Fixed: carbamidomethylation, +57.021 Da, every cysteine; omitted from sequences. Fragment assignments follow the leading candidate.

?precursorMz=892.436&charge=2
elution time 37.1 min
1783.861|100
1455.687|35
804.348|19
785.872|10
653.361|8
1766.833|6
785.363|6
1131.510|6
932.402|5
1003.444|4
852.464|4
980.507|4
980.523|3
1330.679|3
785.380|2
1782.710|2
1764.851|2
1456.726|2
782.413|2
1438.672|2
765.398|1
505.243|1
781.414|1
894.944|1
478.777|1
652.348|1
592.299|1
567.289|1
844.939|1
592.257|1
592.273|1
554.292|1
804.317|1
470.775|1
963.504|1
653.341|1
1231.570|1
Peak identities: [(505.24, "y4"), (554.29, "b5"), (592.27, "y5"), (653.36, "b6"), (781.41, "b7"), (785.36, "y14(2+)"), (804.35, "y7"), (852.46, "b8"), (932.40, "y8"), (963.50, "b9-17"), (980.52, "b9"), (1003.44, "y9"), (1131.51, "y10"), (1438.67, "y13-17"), (1455.69, "y13"), (1783.86, "p")]
Best match: TLNPQVQAQPDSNESR (firm)
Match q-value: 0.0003

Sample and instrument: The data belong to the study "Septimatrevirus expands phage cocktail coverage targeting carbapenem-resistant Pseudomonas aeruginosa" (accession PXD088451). Proteins were subjected to digestion with trypsin. The instrument was timsTOF HT.